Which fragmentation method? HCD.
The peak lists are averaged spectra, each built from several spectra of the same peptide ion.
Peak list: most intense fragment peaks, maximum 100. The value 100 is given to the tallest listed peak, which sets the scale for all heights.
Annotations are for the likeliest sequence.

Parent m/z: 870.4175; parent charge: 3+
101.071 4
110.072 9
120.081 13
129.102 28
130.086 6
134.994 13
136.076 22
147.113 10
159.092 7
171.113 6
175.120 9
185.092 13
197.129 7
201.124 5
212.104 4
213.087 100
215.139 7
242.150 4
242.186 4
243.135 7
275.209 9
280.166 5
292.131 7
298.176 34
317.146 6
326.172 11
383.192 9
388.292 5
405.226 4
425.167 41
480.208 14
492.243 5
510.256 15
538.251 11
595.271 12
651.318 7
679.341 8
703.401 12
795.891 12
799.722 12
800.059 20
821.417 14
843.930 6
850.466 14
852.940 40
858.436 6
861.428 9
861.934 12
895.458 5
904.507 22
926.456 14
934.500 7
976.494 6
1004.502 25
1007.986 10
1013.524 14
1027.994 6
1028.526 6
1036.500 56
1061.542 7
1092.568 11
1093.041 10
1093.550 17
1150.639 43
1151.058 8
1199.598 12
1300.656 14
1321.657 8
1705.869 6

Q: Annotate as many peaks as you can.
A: 110.072 = immonium H | 120.081 = immonium F | 129.102 = y1-H2O | 130.086 = y1-NH3 | 136.076 = immonium Y | 147.113 = y1 | 159.092 = immonium W | 171.113 = internal IG | 185.092 = a2 | 197.129 = internal LT-H2O | 213.087 = b2 | 215.139 = internal LT | 242.186 = internal LK | 243.135 = internal EL | 275.209 = y2 | 292.131 = b3-H2O | 326.172 = internal PDI | 383.192 = internal PDIG | 388.292 = y3 | 405.226 = internal PGHL | 425.167 = b4 | 510.256 = a5 | 538.251 = b5 | 595.271 = b6 | 703.401 = y6 | 799.722 = y20³⁺ | 800.059 = y20³⁺ M+1 | 843.930 = y14-H2O²⁺ | 850.466 = y7 | 852.940 = y14²⁺ | 926.456 = y15²⁺ | 1004.502 = y17-CH4SO²⁺ | 1007.986 = y16²⁺ | 1013.524 = y8 | 1027.994 = y17-NH3²⁺ | 1036.500 = y17²⁺ | 1093.041 = y18²⁺ | 1093.550 = y18²⁺ M+1 | 1199.598 = y9 | 1300.656 = y10

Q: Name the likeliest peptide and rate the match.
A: Q(pyro)TPDIGYM(ox)PGHLTWYFGEELKK
Assignment confidence: 0.99